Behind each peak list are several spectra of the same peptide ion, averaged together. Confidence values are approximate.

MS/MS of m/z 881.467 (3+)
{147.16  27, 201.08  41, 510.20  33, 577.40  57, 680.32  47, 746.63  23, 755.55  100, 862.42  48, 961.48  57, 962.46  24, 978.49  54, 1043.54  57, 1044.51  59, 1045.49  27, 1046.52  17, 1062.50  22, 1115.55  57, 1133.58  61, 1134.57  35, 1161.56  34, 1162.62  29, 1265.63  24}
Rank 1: ALELLHNAVTAPM(ox)SSLNAIAVEAYK (prob. 90%)
Formula: C117H192N30O37S
Theoretical neutral mass: 2641.3785 Da
Explained intensity: 79%
Bonds covered: 9 of 24
Order taken from the database: A1-A8, P12-M13, S14-L16, N17-I19, A20-V21, E22-Y24
Ions assigned:
{147.16  27 y1, 201.08  41 none, 510.20  33 y4, 577.40  57 none, 680.32  47 y6, 746.63  23 y14-H2O(2+), 755.55  100 y14(2+), 862.42  48 b8, 961.48  57 b9, 962.46  24 b9 iso1, 978.49  54 y9, 1043.54  57 none, 1044.51  59 b10-H2O, 1045.49  27 none, 1046.52  17 none, 1062.50  22 b10, 1115.55  57 b11-H2O, 1133.58  61 b11, 1134.57  35 b11 iso1, 1161.56  34 y11-NH3, 1162.62  29 y11-NH3 iso1, 1265.63  24 y12}

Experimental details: Taxonomy: Zea mays. MS/MS fragmentation: HCD. Expect fragment mass errors of up to 0.5 m/z.